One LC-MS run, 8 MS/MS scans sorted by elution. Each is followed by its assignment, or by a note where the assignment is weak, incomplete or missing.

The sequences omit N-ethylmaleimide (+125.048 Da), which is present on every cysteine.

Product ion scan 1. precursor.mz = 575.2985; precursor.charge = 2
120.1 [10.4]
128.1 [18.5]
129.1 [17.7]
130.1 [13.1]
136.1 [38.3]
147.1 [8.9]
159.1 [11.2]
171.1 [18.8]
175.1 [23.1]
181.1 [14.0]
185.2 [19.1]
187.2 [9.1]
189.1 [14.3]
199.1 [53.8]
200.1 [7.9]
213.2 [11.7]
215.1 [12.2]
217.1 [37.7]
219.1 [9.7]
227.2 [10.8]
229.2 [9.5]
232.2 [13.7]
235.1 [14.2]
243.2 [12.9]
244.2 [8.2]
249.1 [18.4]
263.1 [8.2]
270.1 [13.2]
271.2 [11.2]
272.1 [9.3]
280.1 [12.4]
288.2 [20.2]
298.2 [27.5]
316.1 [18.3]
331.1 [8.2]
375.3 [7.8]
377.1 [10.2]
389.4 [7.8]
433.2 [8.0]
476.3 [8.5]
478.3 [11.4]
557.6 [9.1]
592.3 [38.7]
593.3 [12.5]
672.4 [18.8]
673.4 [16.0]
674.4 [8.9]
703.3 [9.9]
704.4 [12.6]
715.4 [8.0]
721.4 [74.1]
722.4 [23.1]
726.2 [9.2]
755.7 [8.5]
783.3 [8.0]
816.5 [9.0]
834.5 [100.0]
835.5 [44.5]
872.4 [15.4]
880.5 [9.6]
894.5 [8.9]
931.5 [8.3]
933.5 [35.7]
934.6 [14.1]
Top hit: [Acetyl]-SSVLENFVGR (strong, 85%); something else (very weak, 15%)
Ions assigned: y1 (175.1); y2 (232.2); y3 (331.1); y4 (478.3); y5 (592.3); y6 (721.4); y7 (834.5); y8 (933.5); b1 (130.1); b2 (217.1); b3 (316.1); b6 (672.4); y2-NH3 (215.1); y6-NH3 (704.4); b2-H2O (199.1); b3-H2O (298.2); a2 (189.1); a3 (288.2); imm F (120.1); y5 isotope (593.3); y6 isotope (722.4); y7 isotope (835.5); y8 isotope (934.6)

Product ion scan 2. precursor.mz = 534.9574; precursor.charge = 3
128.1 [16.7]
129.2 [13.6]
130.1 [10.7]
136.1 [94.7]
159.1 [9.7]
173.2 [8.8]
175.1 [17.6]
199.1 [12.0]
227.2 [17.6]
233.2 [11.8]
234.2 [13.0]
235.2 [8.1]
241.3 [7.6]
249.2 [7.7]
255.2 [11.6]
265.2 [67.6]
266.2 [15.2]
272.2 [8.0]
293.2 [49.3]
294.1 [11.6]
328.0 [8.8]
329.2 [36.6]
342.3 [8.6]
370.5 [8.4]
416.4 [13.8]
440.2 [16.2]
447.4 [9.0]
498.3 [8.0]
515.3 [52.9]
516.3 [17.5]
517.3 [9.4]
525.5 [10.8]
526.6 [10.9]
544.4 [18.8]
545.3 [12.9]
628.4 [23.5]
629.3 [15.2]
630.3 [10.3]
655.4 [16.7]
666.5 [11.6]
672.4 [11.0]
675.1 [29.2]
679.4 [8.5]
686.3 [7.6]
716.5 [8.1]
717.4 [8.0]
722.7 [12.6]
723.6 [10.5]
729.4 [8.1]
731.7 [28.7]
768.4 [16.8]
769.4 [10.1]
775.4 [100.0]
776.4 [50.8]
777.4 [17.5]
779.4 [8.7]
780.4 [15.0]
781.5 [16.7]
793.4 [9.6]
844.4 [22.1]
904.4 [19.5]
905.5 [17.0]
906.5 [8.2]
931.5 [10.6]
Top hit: [Acetyl]-VIDRELYQQLQR (strong, 85%); something else (very weak, 15%)
Ions assigned: y1 (175.1); y3 (416.4); y4 (544.4); y5 (672.4); y10++ (675.1); y11++ (731.7); b2 (255.2); b5 (655.4); b6 (768.4); b7 (931.5); a2 (227.2); a3 (342.3); a4 (498.3); imm Y (136.1); b6 isotope (769.4)

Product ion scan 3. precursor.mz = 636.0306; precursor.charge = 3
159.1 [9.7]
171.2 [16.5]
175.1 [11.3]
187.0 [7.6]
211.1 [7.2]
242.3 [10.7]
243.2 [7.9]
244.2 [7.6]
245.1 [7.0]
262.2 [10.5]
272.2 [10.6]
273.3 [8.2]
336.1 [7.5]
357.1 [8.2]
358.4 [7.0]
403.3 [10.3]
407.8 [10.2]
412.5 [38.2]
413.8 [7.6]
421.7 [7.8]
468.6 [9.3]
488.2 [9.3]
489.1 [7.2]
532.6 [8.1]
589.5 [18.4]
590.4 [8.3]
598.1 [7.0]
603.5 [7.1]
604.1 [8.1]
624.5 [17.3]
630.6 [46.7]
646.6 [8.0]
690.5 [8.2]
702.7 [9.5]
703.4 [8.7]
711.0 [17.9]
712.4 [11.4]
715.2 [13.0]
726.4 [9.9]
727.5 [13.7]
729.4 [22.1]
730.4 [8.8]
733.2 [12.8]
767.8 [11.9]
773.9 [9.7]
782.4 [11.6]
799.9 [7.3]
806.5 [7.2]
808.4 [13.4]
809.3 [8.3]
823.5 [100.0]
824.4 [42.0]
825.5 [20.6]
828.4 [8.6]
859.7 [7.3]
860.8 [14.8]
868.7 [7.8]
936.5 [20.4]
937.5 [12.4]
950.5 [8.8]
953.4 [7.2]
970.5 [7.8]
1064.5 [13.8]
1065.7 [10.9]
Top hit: [Acetyl]-KTTIENIQLPHTLLSR (strong, 90%)
Ions assigned: y1 (175.1); y2 (262.2); y4 (488.2); y6 (726.4); y7 (823.5); y7++ (412.5); y8 (936.5); y9 (1064.5); y11++ (646.6); y12++ (711.0); y15++ (868.7); b1 (171.2); b2 (272.2); b3++ (187.0); b6 (729.4); b7++ (421.7); b8 (970.5); b8-NH3 (953.4); y5 or y10++ (589.5); b6 isotope (730.4); y7 isotope (824.4); y8 isotope (937.5); y9 isotope (1065.7)

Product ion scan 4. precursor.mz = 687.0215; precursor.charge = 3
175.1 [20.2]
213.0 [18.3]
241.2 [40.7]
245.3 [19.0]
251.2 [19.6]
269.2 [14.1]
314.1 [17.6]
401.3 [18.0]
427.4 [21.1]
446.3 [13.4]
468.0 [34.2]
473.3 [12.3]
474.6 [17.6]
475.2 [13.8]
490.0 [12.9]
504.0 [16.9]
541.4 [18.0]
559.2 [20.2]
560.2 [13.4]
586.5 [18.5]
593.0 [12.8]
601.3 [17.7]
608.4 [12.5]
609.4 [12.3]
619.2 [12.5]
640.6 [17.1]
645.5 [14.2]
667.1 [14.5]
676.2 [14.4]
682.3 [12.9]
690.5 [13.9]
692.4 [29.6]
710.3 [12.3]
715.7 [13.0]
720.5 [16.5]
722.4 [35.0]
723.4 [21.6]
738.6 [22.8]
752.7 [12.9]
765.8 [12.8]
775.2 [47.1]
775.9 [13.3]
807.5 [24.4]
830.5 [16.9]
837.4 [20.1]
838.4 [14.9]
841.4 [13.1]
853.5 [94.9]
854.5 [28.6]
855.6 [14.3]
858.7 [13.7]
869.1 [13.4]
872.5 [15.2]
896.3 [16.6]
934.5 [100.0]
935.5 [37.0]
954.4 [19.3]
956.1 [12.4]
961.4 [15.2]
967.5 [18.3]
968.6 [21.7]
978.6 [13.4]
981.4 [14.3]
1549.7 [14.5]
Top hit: [Acetyl]-LINKPGPDTFPDYGDVLR (moderate, 80%); something else (very weak, 20%)
Ions assigned: y1 (175.1); y5 (559.2); y6 (722.4); y7 (837.4); y8 (934.5); y8++ (468.0); y14++ (775.2); y16++ (896.3); b2 (269.2); b5 (608.4); b9 (978.6); b9++ (490.0); b2-H2O (251.2); a2 (241.2); y9++ or y5-H2O (541.4); y6 isotope (723.4); y8 isotope (935.5)

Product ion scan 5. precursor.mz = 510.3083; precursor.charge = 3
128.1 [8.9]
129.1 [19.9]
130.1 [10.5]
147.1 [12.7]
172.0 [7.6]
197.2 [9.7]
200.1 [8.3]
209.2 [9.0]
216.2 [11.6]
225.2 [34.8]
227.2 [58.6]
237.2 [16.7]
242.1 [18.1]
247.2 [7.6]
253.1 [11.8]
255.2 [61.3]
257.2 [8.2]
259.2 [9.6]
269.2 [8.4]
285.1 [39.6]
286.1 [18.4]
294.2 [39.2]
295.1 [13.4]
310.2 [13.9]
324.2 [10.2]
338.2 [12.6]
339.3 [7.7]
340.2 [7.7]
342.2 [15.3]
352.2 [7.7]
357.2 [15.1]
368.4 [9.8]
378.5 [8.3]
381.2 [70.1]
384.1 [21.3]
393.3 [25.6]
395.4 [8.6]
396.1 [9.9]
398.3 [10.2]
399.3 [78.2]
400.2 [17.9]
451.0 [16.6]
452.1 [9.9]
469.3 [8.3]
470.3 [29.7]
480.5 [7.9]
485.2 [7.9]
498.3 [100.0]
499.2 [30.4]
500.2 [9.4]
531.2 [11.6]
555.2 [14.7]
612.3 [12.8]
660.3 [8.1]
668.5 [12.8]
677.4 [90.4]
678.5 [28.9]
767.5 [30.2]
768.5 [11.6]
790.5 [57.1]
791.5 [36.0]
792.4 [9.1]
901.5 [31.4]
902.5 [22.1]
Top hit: [Acetyl]-VISGVLQLGNIVFK (strong, 90%)
Ions assigned: y1 (147.1); y2 (294.2); y3 (393.3); y3++ (197.2); y6 (677.4); y7 (790.5); b2 (255.2); b3 (342.2); b4 (399.3); b5 (498.3); y1-H2O (129.1); b3-H2O (324.2); b4-H2O (381.2); a2 (227.2); a5 (470.3); b4 isotope (400.2); b5 isotope (499.2); y6 isotope (678.5); y7 isotope (791.5)

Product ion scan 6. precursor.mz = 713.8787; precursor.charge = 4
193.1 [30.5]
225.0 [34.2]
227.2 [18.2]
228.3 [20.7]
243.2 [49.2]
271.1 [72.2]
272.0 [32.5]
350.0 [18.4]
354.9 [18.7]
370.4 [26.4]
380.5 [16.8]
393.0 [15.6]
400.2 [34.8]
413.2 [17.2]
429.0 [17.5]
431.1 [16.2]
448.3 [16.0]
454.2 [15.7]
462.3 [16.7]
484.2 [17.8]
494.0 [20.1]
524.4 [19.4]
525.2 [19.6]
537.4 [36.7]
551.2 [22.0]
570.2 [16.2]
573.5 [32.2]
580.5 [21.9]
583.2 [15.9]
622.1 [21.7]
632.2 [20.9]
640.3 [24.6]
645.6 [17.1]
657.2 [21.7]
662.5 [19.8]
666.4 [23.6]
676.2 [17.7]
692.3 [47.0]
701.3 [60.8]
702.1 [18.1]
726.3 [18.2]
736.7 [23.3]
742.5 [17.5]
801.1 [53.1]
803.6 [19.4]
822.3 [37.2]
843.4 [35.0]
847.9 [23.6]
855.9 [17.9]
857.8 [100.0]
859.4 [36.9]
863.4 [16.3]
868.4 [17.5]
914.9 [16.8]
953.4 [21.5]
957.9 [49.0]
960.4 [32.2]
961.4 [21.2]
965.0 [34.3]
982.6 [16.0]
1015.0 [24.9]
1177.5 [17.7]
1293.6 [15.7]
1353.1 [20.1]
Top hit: [Acetyl]-EVVPGDSVNSLLSILDVITGHQHPQR (strong, 85%); something else (very weak, 15%)
Ions assigned: y3 (400.2); y7 (859.4); y8 (960.4); y14++ (801.1); y15++ (857.8); y17++ (957.9); y18++ (1015.0); b2 (271.1); b7 (726.3); a2 (243.2); y4 or y9++ (537.4); y8 isotope (961.4)

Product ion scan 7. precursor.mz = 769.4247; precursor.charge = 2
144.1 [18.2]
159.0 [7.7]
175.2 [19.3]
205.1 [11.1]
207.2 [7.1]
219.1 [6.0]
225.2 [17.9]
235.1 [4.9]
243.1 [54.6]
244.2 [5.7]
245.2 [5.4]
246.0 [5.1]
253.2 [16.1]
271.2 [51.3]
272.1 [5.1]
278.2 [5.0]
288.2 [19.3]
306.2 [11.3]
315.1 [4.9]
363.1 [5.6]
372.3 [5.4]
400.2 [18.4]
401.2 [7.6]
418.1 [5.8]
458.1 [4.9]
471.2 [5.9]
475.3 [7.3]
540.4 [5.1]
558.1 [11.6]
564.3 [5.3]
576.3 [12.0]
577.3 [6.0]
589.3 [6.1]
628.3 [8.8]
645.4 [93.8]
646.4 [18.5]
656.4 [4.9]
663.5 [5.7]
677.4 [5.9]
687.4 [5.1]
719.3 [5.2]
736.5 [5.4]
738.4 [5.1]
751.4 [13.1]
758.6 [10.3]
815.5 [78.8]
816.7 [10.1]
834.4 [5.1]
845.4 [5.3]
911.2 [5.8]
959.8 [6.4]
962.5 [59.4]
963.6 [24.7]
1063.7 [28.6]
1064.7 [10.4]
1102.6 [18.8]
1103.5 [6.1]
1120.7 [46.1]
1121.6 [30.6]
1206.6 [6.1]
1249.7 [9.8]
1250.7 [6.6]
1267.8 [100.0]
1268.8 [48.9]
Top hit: [Acetyl]-EVFGTFGIPFLLR (moderate, 70%); something else (very weak, 30%)
Ions assigned: y1 (175.2); y2 (288.2); y5 (645.4); y6 (758.6); y7 (815.5); y8 (962.5); y9 (1063.7); y10 (1120.7); y11 (1267.8); b2 (271.2); b3 (418.1); b4 (475.3); b5 (576.3); y11-H2O (1249.7); b2-H2O (253.2); b3-H2O (400.2); a1 (144.1); a2 (243.1); b5 isotope (577.3); y5 isotope (646.4); y7 isotope (816.7); y8 isotope (963.6); y9 isotope (1064.7); y10 isotope (1121.6); y11 isotope (1268.8)

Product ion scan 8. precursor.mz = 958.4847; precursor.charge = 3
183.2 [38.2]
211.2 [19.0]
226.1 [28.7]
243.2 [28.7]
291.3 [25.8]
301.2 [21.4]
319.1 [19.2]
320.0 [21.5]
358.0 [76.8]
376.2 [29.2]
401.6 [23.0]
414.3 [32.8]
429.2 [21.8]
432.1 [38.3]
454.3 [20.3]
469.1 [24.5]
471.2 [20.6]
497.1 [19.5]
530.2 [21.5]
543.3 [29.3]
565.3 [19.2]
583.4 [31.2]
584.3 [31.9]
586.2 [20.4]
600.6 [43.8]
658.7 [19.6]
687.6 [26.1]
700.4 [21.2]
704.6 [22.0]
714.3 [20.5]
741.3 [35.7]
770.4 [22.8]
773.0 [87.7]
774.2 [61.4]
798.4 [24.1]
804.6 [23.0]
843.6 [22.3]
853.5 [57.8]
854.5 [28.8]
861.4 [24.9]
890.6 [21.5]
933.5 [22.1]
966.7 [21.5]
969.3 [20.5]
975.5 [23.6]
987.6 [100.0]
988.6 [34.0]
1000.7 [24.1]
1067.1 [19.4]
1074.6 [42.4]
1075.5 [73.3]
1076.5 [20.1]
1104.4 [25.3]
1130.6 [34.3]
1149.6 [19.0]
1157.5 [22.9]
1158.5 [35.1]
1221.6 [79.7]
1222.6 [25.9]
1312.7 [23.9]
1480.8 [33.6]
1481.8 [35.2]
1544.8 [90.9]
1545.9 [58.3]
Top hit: [Acetyl]-EFGAGPLFNQILPLLM[Oxidation]SPTLEDQER (very weak, 35%); something else (moderate, 65%)
Ions assigned: y3 (432.1); y7 (890.6); y8 (987.6); y9 (1074.6); y10 (1221.6); y13 (1544.8); y13++ (773.0); b2 (319.1); b3 (376.2); b7 (714.3); b8 (861.4); b9 (975.5); b14++ (770.4); y3-H2O (414.3); y4-NH3 (530.2); b4-H2O (429.2); b6-H2O (583.4); b12-NH3 (1312.7); b2-H2O or b6++ (301.2); y8 isotope (988.6); y10 isotope (1222.6); y13 isotope (1545.9)

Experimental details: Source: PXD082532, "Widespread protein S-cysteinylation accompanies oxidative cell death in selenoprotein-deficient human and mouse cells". Species in the dataset: Homo sapiens and Mus musculus. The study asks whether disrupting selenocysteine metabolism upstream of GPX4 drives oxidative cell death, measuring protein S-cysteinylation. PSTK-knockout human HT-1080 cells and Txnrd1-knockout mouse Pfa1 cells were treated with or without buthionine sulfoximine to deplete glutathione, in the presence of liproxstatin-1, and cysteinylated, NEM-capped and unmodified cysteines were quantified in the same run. In situ TCA precipitation, lysis with NEM thiol blocking, acetone re-precipitation, in-gel trypsin digestion; C18 nanoLC 130-min gradient, Orbitrap Fusion Lumos with FAIMS (-40/-55/-70 V), DDA with HCD and ion-trap MS2. Recorded for this sample: extract: in-gel tryptic digest. The proteins had been digested by trypsin. Instrument: Orbitrap Fusion Lumos (fragmentation by HCD). The fragment scans are low resolution (about ±0.5 m/z).